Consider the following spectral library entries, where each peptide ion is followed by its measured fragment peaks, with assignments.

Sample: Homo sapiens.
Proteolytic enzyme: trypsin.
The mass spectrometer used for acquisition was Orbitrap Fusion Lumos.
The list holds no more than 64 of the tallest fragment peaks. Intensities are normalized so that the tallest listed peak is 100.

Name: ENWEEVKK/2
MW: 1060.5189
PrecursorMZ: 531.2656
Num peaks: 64
102.054 17 a1
110.071 11
120.080 7
129.101 76 y1-H2O
130.064 11
130.085 17 y1-NH3
147.112 42 y1
159.091 46 imm W
175.118 23
181.059 10
199.070 10
201.123 9
209.091 9
216.097 27 a2
216.637 14
226.081 33 b2-H2O
226.118 21
227.064 7 b2-NH3
228.170 9 int. VK
244.091 27 b2
244.165 7
246.154 11
257.194 8 y2-H2O
259.091 9 int. EE
260.196 9
275.206 28 y2
326.133 7
374.275 16 y3
384.164 14
395.131 8
409.720 24 y6²⁺
412.160 13 b3-H2O
432.268 7
438.702 8
445.171 10 int. WEE
466.745 10 y7²⁺
485.306 9 y4-H2O
503.318 28 y4
508.252 9
513.749 16
514.244 13
522.260 100 parent-H2O²⁺
523.251 9
529.235 15
541.200 9 b4-H2O
548.261 18
575.245 8
581.304 7
600.272 13
601.300 11
604.373 8
614.348 11 y5-H2O
632.359 49 y5
635.290 42
678.355 9
733.419 12
790.392 11
818.418 98
843.355 39
846.500 24
864.536 7
904.447 8
932.473 9 y7
943.447 12
Confidence: 0.99